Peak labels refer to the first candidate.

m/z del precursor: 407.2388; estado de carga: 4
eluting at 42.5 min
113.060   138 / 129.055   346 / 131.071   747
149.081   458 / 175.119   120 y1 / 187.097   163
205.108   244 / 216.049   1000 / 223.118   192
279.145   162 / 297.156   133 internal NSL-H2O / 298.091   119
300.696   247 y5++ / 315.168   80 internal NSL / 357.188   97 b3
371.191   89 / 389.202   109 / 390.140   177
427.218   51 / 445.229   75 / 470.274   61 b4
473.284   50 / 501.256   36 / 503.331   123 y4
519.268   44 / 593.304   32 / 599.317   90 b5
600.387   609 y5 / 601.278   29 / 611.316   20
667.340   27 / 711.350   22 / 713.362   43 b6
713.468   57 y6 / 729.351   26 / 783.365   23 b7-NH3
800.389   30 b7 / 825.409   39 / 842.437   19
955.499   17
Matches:
1. AERIENSLLPSLKR (99%)
PTMs: none
Molecular formula: C70H124N22O22
Matched intensity: 28%
Bond coverage: 9 of 13
Organism: Plasmodium falciparum

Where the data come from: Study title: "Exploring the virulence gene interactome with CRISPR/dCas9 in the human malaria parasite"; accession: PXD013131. The sample was sourced from Plasmodium falciparum 3D7. Recorded for this sample: strain: 3D7. Proteins were subjected to digestion with trypsin. Fragmentation was carried out by HCD, with Q Exactive HF-X as the instrument.